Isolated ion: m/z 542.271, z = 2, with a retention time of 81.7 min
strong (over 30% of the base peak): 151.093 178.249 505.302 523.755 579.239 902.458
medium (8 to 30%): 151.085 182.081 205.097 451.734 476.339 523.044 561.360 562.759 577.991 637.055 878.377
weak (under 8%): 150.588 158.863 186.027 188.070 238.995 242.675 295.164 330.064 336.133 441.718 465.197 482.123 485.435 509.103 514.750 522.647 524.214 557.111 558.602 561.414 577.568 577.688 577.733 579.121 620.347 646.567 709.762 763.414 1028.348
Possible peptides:
1. STEFNPLIY (confidence 99%)
Modified residues: none
Calculated monoisotopic mass: 1082.5284 Da
Explained intensity: 34%
Bonds covered: 4 of 8
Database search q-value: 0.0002
Protein's organism: Homo sapiens
Measured neutral mass: 1082.527 Da
Order not shown by the fragments: S1-F4, P6-L7
Annotated peaks:
ion	m/z
b8	902.458
y4	505.302
b5	579.239
y1	182.081
y2	295.164
b4	465.197

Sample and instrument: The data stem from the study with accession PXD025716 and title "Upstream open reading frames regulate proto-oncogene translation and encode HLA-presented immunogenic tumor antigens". Species of origin: Homo sapiens. The sample: material: CD34-enriched hematopoietic progenitor cells from mobilized blood; clinical group: benign (no hematological malignancy); extract: HLA class I peptides (W6/32 immunoaffinity); method: nano-LC-MS/MS, Orbitrap Fusion Lumos, CID, positive. A protease was not used on the sample before the peptides were measured. Tandem mass spectra were obtained by CID.